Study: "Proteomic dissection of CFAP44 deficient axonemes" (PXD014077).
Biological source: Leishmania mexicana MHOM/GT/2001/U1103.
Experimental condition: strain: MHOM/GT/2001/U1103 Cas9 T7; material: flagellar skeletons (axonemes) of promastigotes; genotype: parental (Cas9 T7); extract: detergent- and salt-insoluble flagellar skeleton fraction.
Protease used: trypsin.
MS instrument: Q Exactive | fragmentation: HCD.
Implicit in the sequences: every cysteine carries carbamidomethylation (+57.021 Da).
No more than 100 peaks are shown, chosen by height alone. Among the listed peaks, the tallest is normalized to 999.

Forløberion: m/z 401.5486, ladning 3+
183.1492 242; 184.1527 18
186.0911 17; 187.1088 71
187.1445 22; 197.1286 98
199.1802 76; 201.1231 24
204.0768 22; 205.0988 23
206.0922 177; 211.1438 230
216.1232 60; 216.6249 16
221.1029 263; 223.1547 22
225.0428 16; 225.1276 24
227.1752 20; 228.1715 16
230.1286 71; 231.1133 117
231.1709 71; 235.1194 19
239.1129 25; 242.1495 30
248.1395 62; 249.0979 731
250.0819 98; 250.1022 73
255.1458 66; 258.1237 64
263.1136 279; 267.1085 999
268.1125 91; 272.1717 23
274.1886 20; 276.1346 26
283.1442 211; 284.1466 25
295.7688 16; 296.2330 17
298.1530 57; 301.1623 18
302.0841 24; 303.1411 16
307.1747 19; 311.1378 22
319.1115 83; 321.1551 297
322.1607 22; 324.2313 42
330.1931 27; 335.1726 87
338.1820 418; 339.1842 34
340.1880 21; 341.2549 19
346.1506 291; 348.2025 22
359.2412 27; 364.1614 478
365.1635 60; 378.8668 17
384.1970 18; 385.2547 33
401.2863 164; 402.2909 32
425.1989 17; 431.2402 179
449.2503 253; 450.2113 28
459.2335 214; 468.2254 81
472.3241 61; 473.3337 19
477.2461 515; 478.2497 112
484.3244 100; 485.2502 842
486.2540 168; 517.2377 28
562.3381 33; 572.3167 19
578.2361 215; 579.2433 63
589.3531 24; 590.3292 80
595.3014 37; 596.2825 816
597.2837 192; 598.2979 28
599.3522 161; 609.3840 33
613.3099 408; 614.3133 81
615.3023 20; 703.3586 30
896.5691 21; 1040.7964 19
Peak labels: 267.1085 b2, 485.2502 y3, 596.2825 y4-NH3, 249.0979 b2-H2O, 477.2461 b4, 364.1614 b3, 338.1820 y2, 613.3099 y4, 321.1551 y2-NH3, 346.1506 b3-H2O, 449.2503 a4, 183.1492 internal PL-CO, 211.1438 internal PL, 459.2335 b4-H2O, 283.1442 internal FY-CO, 597.2837 y4-NH3 M+1, 486.2540 y3 M+1, 599.3522 internal PLIQF, 478.2497 b4 M+1, 268.1125 b2 M+1, 614.3133 y4 M+1, 468.2254 y3-NH3, 590.3292 b5, 199.1802 internal LI-CO, 250.1022 b2-H2O M+1, 248.1395 internal QF-CO, 365.1635 b3 M+1, 595.3014 y4-H2O, 339.1842 y2 M+1, 562.3381 a5, 242.1495 internal IQ, 276.1346 internal QF, 284.1466 internal FY-CO M+1, 239.1129 a2, 322.1607 y2-NH3 M+1, 348.2025 internal HPL, 311.1378 internal FY, 227.1752 internal LI, 235.1194 internal HP, 572.3167 b5-H2O, 184.1527 internal PL-CO M+1
Candidate: EHPLIQFYR
Match confidence: 0.99
Chemical formula: C57H83N15O14
Error: -0.4 ppm
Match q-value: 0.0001
Protein match: Glutathione-S-transferase/glutaredoxin (LMXM_14_1480, E9APZ6)
Location: 66-74
Precursor neutral mass: 1201.624 Da
Residues whose order the peaks leave open: E1-H2, Y8-R9